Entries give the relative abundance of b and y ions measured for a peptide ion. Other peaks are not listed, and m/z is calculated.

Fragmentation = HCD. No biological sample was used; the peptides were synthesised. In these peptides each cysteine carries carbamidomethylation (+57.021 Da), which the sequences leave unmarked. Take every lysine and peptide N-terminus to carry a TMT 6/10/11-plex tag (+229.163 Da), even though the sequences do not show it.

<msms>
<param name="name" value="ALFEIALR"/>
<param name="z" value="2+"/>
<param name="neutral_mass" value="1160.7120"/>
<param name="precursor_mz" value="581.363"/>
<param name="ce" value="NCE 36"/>
<mz_array>175.119 288.203 301.207 359.240 414.291 472.324 561.360 601.367 690.402 748.435 803.486 861.519 874.524 987.608</mz_array>
<intensity_array>78 6 33 6 26 36 23 8 100 19 48 27 60 13</intensity_array>
<ion>"y(1)" "y(2)" "b(1)" "y(3)" "b(2)" "y(4)" "b(3)" "y(5)" "b(4)" "y(6)" "b(5)" "y(7)" "b(6)" "b(7)"</ion>
</msms>

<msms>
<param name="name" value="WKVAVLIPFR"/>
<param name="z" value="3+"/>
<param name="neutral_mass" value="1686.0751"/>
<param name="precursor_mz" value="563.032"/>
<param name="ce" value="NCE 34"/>
<mz_array>175.119 387.257 416.250 419.240 436.792 472.310 521.844 532.324 578.386 634.928 636.424 645.408 744.477 756.989 815.514 914.582</mz_array>
<intensity_array>55 18 17 14 24 31 55 8 100 94 22 18 17 14 13 8</intensity_array>
<ion>"y(1)" "b(2) 2+" "b(1)" "y(3)" "b(3) 2+" "b(4) 2+" "b(5) 2+" "y(4)" "b(6) 2+" "b(7) 2+" "y(9) 2+" "y(5)" "y(6)" "b(9) 2+" "y(7)" "y(8)"</ion>
</msms>

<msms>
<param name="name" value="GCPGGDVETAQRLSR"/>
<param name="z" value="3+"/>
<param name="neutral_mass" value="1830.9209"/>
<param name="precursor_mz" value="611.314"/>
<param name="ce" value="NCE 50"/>
<mz_array>175.119 262.151 287.192 365.720 375.235 416.243 447.222 530.299 544.275 601.297 644.834 658.318 693.360 773.345 831.480 872.413 960.522 1001.456</mz_array>
<intensity_array>40 11 29 3 17 6 100 6 2 9 1 12 1 68 1 4 1 3</intensity_array>
<ion>"y(1)" "y(2)" "b(1)" "y(6) 2+" "y(3)" "y(7) 2+" "b(2)" "y(9) 2+" "b(3)" "b(4)" "y(12) 2+" "b(5)" "y(13) 2+" "b(6)" "y(7)" "b(7)" "y(8)" "b(8)"</ion>
</msms>

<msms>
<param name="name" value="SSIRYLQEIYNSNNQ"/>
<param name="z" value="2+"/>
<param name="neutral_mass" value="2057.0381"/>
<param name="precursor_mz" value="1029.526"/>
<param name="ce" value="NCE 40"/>
<mz_array>147.076 261.119 317.202 404.234 517.318 539.316 603.838 660.380 673.419 741.911 798.933 842.449 949.567 1077.625 1206.668 1319.752 1482.815 1596.858</mz_array>
<intensity_array>11 11 13 15 13 16 100 32 14 14 28 5 9 8 29 7 3 3</intensity_array>
<ion>"y(1)" "y(2)" "b(1)" "b(2)" "b(3)" "b(7) 2+" "b(8) 2+" "b(9) 2+" "b(4)" "b(10) 2+" "b(11) 2+" "b(12) 2+" "b(6)" "b(7)" "b(8)" "b(9)" "b(10)" "b(11)"</ion>
</msms>

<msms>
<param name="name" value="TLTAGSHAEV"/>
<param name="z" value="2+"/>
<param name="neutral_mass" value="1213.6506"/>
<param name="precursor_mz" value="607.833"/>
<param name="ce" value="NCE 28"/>
<mz_array>318.166 331.218 444.302 449.253 455.225 484.772 542.257 545.350 549.293 616.387 673.408 760.440 897.499</mz_array>
<intensity_array>2 1 1 61 5 69 1 1 100 2 3 12 2</intensity_array>
<ion>"y(3)" "b(1)" "b(2)" "b(7) 2+" "y(4)" "b(8) 2+" "y(5)" "b(3)" "b(9) 2+" "b(4)" "b(5)" "b(6)" "b(7)"</ion>
</msms>

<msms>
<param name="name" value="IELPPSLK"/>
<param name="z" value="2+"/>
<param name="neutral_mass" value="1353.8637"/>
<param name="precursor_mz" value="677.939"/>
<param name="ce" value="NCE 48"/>
<mz_array>337.226 343.254 376.276 385.752 472.297 489.360 576.392 585.381 673.445 682.434 770.497 883.581</mz_array>
<intensity_array>2 47 29 1 100 12 12 13 26 2 21 1</intensity_array>
<ion>"y(4) 2+" "b(1)" "y(1)" "y(5) 2+" "b(2)" "y(2)" "y(3)" "b(3)" "y(4)" "b(4)" "y(5)" "y(6)"</ion>
</msms>

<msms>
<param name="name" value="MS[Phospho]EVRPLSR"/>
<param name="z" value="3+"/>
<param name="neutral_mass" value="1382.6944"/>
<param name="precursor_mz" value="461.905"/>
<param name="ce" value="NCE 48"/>
<mz_array>175.119 236.648 262.151 314.698 361.211 364.232 375.235 472.288</mz_array>
<intensity_array>74 9 22 3 23 23 23 100</intensity_array>
<ion>"y(1)" "y(4) 2+" "y(2)" "y(5) 2+" "b(1)" "y(6) 2+" "y(3)" "y(4)"</ion>
</msms>

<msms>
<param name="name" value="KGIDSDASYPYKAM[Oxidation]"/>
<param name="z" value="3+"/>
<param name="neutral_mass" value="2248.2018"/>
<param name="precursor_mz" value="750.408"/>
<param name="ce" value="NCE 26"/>
<mz_array>166.053 237.090 294.218 379.270 427.736 436.784 480.300 509.267 537.813 552.784 573.332 594.348 616.848 698.380 746.906 757.412 828.438 854.464 1017.528 1042.585 1104.560 1175.597 1232.689</mz_array>
<intensity_array>2 2 1 5 57 73 4 13 65 1 25 4 51 100 3 3 2 33 3 1 2 3 1</intensity_array>
<ion>"y(1)" "y(2)" "b(1) 2+" "b(3) 2+" "y(5) 2+" "b(4) 2+" "b(5) 2+" "y(6) 2+" "b(6) 2+" "y(7) 2+" "b(7) 2+" "y(3)" "b(8) 2+" "b(9) 2+" "b(10) 2+" "y(4)" "b(11) 2+" "y(5)" "y(6)" "b(13) 2+" "y(7)" "y(8)" "b(8)"</ion>
</msms>